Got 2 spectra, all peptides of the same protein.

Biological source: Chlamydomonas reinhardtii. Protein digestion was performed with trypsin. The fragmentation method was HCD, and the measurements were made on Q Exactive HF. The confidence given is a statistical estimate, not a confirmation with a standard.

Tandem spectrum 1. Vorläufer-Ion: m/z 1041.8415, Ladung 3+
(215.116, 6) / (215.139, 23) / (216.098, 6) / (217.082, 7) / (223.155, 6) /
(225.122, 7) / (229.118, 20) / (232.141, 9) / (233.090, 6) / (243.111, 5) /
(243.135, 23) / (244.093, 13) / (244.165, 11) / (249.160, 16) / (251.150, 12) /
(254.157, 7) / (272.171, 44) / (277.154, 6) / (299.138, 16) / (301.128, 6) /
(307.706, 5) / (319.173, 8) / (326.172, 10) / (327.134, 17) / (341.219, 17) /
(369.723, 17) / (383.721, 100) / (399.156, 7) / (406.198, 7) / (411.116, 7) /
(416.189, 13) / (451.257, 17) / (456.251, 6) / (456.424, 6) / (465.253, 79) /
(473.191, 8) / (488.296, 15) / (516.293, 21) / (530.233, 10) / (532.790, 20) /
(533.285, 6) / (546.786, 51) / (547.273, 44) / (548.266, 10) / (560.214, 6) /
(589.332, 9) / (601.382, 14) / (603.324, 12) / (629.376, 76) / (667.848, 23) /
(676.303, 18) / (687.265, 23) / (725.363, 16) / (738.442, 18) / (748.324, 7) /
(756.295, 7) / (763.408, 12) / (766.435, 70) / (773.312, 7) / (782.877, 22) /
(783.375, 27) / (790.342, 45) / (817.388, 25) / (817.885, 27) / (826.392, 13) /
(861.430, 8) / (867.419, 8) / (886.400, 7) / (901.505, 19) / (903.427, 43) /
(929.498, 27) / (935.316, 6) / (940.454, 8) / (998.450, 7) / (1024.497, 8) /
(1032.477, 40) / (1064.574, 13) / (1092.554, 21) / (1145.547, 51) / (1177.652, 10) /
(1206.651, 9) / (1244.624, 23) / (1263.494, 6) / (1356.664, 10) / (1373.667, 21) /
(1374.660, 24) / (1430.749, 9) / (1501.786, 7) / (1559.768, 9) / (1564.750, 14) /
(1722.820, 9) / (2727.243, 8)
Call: RPYVLHYYLEDDSVEVLEINENNSGR (very high, 99%)
Fragment ions: 215.116 y2-NH3+ | 215.139 internal-LE-CO | 216.098 internal-NE-CO | 223.155 internal-LH-CO | 225.122 internal-LE-H2O | 229.118 internal-VE | 232.141 y2+ | 243.135 internal-LE | 244.093 internal-NE | 249.160 internal-YL-CO | 251.150 internal-LH | 254.157 b2+ | 277.154 internal-YL | 299.138 internal-YY-CO | 301.128 internal-HY | 319.173 y3+ | 327.134 internal-YY | 383.721 b6++ | 406.198 internal-YLE | 416.189 y4-NH3+ | 456.251 b7-H2O++ | 465.253 b7++ | 473.191 internal-LEDD | 488.296 a4+ | 516.293 b4+ | 530.233 y5-NH3+ | 546.786 b8++ | 601.382 a5+ | 603.324 b9++ | 629.376 b5+ | 667.848 b10++ | 676.303 y6+ | 725.363 b11++ | 738.442 a6+ | 766.435 b6+ | 773.312 y7-NH3+ | 782.877 b12++ | 783.375 b12++ isotope | 790.342 y7+ | 817.388 b13-H2O++ | 817.885 b13-NH3++ | 826.392 b13++ | 867.419 b14-NH3++ | 886.400 y8-NH3+ | 901.505 a7+ | 903.427 y8+ | 929.498 b7+ | 940.454 b15++ | 1032.477 y9+ | 1064.574 a8+ | 1092.554 b8+ | 1145.547 y10+ | 1244.624 y11+ | 1373.667 y12+ | 1374.660 y12+ isotope | 1559.768 y14+ | 1564.750 b12+

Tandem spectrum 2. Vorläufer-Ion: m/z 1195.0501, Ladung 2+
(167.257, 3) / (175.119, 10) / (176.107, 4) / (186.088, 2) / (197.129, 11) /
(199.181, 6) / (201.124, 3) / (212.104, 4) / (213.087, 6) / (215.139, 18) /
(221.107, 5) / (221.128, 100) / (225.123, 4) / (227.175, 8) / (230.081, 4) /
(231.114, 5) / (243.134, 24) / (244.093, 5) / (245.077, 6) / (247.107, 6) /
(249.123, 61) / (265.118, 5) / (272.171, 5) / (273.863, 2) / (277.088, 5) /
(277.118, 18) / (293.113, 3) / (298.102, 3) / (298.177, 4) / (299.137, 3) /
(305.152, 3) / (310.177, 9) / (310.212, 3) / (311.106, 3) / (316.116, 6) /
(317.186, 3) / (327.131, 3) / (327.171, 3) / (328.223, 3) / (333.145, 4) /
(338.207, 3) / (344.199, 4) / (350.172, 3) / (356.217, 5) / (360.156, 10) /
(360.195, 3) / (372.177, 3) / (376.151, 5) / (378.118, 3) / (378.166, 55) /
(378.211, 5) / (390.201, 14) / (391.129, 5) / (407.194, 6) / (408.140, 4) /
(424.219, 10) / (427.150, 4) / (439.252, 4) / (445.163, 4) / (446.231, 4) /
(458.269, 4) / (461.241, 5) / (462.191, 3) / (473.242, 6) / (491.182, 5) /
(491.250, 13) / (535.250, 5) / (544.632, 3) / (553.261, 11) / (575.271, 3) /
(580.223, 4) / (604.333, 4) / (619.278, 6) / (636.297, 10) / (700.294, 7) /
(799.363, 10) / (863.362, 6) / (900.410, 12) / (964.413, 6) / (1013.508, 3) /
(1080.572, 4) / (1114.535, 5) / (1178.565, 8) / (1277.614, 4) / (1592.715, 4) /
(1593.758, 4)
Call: TFELLEADEYTLTYM[+15.9949]ENYK (very high, 99%)
Fragment ions: 197.129 internal-TL-H2O | 199.181 internal-LL-CO | 215.139 internal-TL | 221.128 a2+ | 225.123 internal-EL-H2O | 227.175 internal-LL | 231.114 b2-H2O+ | 243.134 internal-EL | 244.093 internal-EN | 245.077 internal-DE | 247.107 internal-YT-H2O | 249.123 b2+ | 265.118 internal-YT | 277.088 internal-M[+15.9949]E | 277.118 internal-FE | 293.113 internal-EY | 298.102 internal-EAD-H2O | 310.177 y2+ | 311.106 internal-YM[+15.9949] | 316.116 internal-EAD | 338.207 internal-ELL-H2O | 350.172 a3+ | 356.217 internal-ELL | 360.156 b3-H2O+ | 378.166 b3+ | 390.201 internal-FEL | 391.129 internal-M[+15.9949]EN | 407.194 y3-NH3+ | 408.140 internal-DEY | 424.219 y3+ | 473.242 b4-H2O+ | 491.250 b4+ | 535.250 y4-H2O+ | 553.261 y4+ | 604.333 b5+ | 636.297 y5-CH4SO+ | 700.294 y5+ | 799.363 y6-CH4SO+ | 863.362 y6+ | 900.410 y7-CH4SO+ | 964.413 y7+ | 1114.535 y9-CH4SO+ | 1592.715 y13-CH4SO+

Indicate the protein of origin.
RIB72 protein (CHLRE_02g091700v5, Q8LKK4).

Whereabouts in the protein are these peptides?
RPYVLHYYLEDDSVEVLEINENNSGR (290-315), TFELLEADEYTLTYMENYK (529-547).

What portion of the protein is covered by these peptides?
45 of the 635 residues, or 7%.